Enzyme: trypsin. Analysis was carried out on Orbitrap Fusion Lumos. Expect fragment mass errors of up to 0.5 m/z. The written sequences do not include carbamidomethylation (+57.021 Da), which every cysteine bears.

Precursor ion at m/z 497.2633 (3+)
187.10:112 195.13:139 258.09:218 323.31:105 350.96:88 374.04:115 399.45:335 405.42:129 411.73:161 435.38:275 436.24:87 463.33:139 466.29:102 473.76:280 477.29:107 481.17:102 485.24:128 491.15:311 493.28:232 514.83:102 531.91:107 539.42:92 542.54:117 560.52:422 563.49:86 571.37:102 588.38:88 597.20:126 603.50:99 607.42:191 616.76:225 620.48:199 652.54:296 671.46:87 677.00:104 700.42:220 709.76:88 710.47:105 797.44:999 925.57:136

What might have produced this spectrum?
1. ADALGHKPPETTPR (0.99)

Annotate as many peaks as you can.
m/z 700.42: y6
m/z 797.44: y7 +P
m/z 399.45: y7^2
m/z 925.57: y8 +K
m/z 463.33: y8^2
m/z 531.91: y9^2 +H
m/z 560.52: y10^2 +G
m/z 616.76: y11^2 +L
m/z 652.54: y12^2 +A
m/z 709.76: y13^2 +D
m/z 187.10: b2 +AD
m/z 258.09: b3 +A
m/z 435.38: b9-18^2 or y12^3
m/z 491.15: p-18^3

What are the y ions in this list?
y6, y7, y8, y9, y10, y11, y12 and y13.